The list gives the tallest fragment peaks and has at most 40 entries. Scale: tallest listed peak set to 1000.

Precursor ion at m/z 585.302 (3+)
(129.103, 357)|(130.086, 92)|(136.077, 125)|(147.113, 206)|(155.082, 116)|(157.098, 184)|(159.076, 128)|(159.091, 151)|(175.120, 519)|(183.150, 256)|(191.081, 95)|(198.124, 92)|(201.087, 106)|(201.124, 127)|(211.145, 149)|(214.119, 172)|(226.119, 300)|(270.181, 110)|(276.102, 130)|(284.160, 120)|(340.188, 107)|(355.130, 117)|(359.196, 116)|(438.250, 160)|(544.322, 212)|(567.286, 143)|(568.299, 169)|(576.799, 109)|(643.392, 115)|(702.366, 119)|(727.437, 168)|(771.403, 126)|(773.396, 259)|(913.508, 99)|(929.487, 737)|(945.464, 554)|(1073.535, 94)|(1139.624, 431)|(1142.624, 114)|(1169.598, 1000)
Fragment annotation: a2 (129.10), y1-NH3 (130.09), imm Y (136.08), y1 (147.11), b2 (157.10), b3 (214.12), int. IGV (270.18), y3-NH3 (284.16), y4 (438.25), y6 (702.37), y7 (773.40), y9 (929.49), y11 (1139.62)
Sequences that fit:
* VGGAGDGTPIGVATYHGPK (prob. 0.90)
Intensity explained: 36%
Bond coverage: 8 of 18
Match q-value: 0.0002
Residues whose order the peaks leave open: V1-G2, A4-T8, P9-I10, G11-V12, T14-Y15, H16-P18

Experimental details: Species sampled: Streptomyces rimosus subsp. rimosus. Sample conditions: material: cells. Digestion: trypsin. MS instrument: Q Exactive HF. The peak lists were processed by MaxQuant, which moves fragments of known charge to their 1+ m/z.